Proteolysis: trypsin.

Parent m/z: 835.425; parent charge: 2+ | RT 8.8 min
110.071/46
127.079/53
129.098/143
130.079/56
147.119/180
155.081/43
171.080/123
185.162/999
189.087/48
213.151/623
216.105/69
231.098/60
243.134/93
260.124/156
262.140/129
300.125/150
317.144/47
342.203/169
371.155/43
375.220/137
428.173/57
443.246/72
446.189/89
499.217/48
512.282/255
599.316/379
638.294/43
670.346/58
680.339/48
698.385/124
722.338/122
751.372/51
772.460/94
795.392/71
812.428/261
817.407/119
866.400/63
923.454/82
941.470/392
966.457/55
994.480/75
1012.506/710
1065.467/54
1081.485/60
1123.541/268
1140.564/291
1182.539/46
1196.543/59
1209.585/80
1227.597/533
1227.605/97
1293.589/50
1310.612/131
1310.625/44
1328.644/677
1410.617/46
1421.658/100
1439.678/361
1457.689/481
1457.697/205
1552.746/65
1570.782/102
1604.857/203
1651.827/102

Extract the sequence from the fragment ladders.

For the precursor at m/z 835.425 in charge state 2+, the neutral mass is 1668.835 Da.

y ladder as read from the C-terminus, with water plus a proton (19.018) as the base:
y2 262.140: +243.122 = possibly D + K, or R + S (order not shown)
y3 375.220: +113.080 = L/I
y4 512.282: +137.062 = H
y5 599.316: +87.034 = S
y6 698.385: +99.069 = V
y7 812.428: +114.043 = N
y8 941.470: +129.042 = E
y9 1012.506: +71.036 = A
y10 1140.564: +128.058 = Q
y11 1227.597: +87.033 = S
y12 1328.644: +101.047 = T
y13 1457.689: +129.045 = E
y14 1570.782: +113.093 = L/I
Last y ion to MH+: 99.06 = V

b-ion series, N-terminus onward, starting at 1.007 (a proton):
b ion 342.203: +341.196 = unidentified residues
b ion 443.246: +101.043 = T

The steps fix VLETSQAENVSHL[gap 243.122], where a mass stands for residues that they leave open. I and L are not distinguished.

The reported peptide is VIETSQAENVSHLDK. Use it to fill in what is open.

Gap 243.122 -> DK (243.122)
Whole peptide: calculated 1668.832 Da, measured 1668.835.

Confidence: 0.99
Peak labels: imm(H) at 110.071, int TS at 189.087, int ET at 231.098, int IE at 243.134, y2 at 262.140, int TSQ at 317.144, b3 at 342.203, y3 at 375.220, b4 at 443.246, int ETSQ at 446.189, y4 at 512.282, y5 at 599.316, y6 at 698.385, y7 at 812.428, y8-H2O at 923.454, y8 at 941.470, y9 at 1012.506, y10-NH3 at 1123.541, y10 at 1140.564, y11-H2O at 1209.585, y11 at 1227.597, y12-H2O at 1310.625, y12 at 1328.644, y13-H2O at 1439.678, y13 at 1457.689, y14 at 1570.782